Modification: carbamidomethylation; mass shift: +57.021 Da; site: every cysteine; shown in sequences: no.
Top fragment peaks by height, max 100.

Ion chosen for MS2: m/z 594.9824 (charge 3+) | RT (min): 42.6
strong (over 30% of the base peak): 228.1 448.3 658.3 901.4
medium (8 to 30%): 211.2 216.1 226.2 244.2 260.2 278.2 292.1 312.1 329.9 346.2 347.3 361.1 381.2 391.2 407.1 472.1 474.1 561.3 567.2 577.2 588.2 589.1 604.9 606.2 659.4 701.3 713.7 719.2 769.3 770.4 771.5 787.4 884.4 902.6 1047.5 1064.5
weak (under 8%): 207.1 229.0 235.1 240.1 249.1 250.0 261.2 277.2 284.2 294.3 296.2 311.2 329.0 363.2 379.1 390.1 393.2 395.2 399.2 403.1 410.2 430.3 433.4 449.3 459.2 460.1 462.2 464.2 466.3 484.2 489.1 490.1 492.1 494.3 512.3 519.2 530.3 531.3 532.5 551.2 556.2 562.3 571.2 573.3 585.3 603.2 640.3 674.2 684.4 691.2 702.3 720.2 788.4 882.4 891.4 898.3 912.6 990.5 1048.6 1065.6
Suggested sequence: VQYAGSLYNEPITSLK
Probability: 99%
Other possibilities: none
Mods: none
Mass error: +3.0 ppm
Explained intensity: 48%
Bond coverage: 12 of 15
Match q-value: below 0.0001
Source protein: Uncharacterized protein YfmG (yfmG, O34722)
Protein positions: 344-359
Observed mass: 1781.925 Da
Order taken from the database: V1-Q2, T13-S14, L15-K16
Ion assignments: 228.1 (b2), 260.2 (y2), 329.9 (y6++), 363.2 (a3), 391.2 (b3), 448.3 (y4), 449.3 (y4 isotope), 462.2 (b4), 519.2 (b5), 561.3 (y5), 562.3 (y5 isotope), 588.2 (b6-H2O), 606.2 (b6), 640.3 (y6-H2O), 658.3 (y6), 659.4 (y6 isotope), 701.3 (b7-H2O), 719.2 (b7), 720.2 (b7 isotope), 769.3 (y14-H2O++ or y7-H2O), 787.4 (y7), 788.4 (y7 isotope), 882.4 (b8), 884.4 (y8-NH3), 901.4 (y8), 902.6 (y8 isotope), 1064.5 (y9), 1065.6 (y9 isotope)

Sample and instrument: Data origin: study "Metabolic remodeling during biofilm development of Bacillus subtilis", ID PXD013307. Sampled organism(s): Bacillus subtilis subsp. subtilis NCIB 3610 = ATCC 6051 = DSM 10. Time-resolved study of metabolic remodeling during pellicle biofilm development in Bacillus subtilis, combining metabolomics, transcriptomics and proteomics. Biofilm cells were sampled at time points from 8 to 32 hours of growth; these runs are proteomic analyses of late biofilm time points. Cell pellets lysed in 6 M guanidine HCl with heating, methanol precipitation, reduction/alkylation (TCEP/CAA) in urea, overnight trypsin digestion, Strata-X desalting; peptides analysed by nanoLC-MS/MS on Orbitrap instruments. Sample details: strain: NCIB 3610; material: pellicle biofilm cells; time: 32 h. Peptides were produced with trypsin as the protease. Precursor fragmentation: HCD. MS2 resolution: low (0.5 m/z tolerance).